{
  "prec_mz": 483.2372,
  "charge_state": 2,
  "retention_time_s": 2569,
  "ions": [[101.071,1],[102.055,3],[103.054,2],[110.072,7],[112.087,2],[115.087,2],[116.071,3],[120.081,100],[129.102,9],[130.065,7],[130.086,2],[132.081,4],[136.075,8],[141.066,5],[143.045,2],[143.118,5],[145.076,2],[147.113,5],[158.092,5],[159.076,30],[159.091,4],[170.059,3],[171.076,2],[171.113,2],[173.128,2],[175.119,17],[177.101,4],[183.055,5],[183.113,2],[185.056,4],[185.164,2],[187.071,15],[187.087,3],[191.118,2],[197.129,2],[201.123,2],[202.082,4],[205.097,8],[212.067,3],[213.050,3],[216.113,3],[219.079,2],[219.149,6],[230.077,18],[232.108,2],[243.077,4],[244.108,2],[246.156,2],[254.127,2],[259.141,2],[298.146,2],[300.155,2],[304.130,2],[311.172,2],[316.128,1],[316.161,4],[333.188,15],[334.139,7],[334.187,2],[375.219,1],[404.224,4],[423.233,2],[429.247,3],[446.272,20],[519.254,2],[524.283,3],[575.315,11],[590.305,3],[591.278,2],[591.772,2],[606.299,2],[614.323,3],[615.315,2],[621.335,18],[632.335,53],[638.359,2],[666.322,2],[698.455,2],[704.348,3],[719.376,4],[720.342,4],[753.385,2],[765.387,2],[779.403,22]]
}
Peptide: DAFGEIGTR
Chance of being right: 0.99
Modified residues: none
Theoretical neutral mass: 964.4614 Da
Explained intensity: 62%
Bond coverage: 6 of 8
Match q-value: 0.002
Measured neutral mass: 964.460 Da
Peptide ends: one end was not made by the enzyme
Fragment ions: imm(F) at 120.08, y6+ at 632.34, a2+ at 159.08, y7+ at 779.40, y4+ at 446.27, y1+ at 175.12, b2+ at 187.07, y3+ at 333.19, y5+ at 575.32, internal FG at 205.10, b3+ at 334.14, internal IG-CO at 143.12, y1-NH3+ at 158.09, y3-NH3+ at 316.16, internal FG-CO at 177.10, imm(E) at 102.06, y4-NH3+ at 429.25, y6-H2O+ at 614.32, y2-NH3+ at 259.14, imm(R-NH3) at 112.09, internal GEI at 300.16, internal IG at 171.11, y6-NH3+ at 615.32, b3-H2O+ at 316.13

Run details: Source organism: Drosophila melanogaster. The proteins had been digested by trypsin. For these measurements the instrument was Q Exactive and fragmentation was done by HCD.